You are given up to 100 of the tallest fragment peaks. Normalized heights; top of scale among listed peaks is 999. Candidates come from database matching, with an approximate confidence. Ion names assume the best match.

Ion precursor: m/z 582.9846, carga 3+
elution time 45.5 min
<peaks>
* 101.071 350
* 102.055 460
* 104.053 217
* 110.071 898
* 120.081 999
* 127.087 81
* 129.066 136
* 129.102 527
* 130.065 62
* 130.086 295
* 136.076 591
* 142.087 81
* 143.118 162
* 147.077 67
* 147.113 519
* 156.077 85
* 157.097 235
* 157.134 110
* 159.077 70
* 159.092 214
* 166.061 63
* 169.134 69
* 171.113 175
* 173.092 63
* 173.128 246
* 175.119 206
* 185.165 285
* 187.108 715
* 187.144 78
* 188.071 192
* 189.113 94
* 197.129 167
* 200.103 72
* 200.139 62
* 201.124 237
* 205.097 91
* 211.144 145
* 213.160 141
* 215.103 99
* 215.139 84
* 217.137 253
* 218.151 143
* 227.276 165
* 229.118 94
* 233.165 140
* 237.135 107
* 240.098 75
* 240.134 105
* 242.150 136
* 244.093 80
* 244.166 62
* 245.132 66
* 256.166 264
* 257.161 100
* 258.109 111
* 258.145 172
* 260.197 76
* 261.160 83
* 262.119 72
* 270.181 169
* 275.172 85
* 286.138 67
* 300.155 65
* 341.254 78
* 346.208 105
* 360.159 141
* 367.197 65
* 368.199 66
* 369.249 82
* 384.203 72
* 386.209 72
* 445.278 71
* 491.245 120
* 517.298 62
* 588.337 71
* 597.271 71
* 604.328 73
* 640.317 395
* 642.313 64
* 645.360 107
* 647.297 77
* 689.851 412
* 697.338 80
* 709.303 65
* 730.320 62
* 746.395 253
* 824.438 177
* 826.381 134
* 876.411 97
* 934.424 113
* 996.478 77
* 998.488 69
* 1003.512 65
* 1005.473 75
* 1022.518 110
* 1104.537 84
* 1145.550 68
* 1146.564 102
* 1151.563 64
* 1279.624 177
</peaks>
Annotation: no assignments
Sequence: unknown
Neutral mass: 1745.932 Da

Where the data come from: Protease used: trypsin. How were the ions fragmented? By HCD.